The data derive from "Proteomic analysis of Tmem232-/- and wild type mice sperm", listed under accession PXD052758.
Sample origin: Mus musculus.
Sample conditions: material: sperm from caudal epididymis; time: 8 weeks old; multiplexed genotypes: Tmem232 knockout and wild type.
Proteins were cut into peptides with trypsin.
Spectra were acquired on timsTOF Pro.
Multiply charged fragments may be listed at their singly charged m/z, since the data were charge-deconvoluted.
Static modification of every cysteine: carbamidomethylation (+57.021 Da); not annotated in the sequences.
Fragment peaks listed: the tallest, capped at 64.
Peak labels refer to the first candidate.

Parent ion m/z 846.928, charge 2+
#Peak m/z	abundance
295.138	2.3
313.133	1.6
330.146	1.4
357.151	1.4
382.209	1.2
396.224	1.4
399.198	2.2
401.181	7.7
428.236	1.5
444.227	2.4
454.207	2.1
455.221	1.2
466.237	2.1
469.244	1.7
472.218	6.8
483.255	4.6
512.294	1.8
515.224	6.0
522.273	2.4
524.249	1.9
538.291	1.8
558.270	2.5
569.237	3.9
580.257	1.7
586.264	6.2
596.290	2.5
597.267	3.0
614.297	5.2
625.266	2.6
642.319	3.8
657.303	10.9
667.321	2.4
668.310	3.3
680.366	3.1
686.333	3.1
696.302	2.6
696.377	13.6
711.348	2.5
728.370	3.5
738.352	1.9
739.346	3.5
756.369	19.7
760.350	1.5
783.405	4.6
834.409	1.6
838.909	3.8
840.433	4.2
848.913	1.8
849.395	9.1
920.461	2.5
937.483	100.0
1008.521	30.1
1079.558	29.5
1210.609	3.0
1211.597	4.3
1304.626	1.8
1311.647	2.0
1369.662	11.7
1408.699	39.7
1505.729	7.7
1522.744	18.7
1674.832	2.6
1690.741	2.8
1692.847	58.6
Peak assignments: 512.29 is y4, 696.38 is y6 +PS, 783.41 is y7 +S, 840.43 is y8 +G, 937.48 is y9 +P, 469.24 is y9^2, 1008.52 is y10 +A, 1079.56 is y11 +A, 1210.61 is y12 +M, 1311.65 is y13 +T, 1408.70 is y14 +P, 1522.74 is y15 +N, 382.21 is b4, 483.26 is b5 +T, 614.30 is b6 +M, 756.37 is b8 +AA, 920.46 is y9-NH3, 1505.73 is y15-NH3, 596.29 is b6-H2O, 597.27 is b6-NH3, 667.32 is b7-H2O, 668.31 is b7-NH3, 738.35 is b8-H2O, 739.35 is b8-NH3, 1692.85 is p, 330.15 is int PTM, 472.22 is int PTMAA
Candidate: AVNPTMAAPGSPSLSHR (prob. 0.99)
Cleavages seen: 11 of 16
Protein's organism: Mus musculus
Neutral mass: 1691.841 Da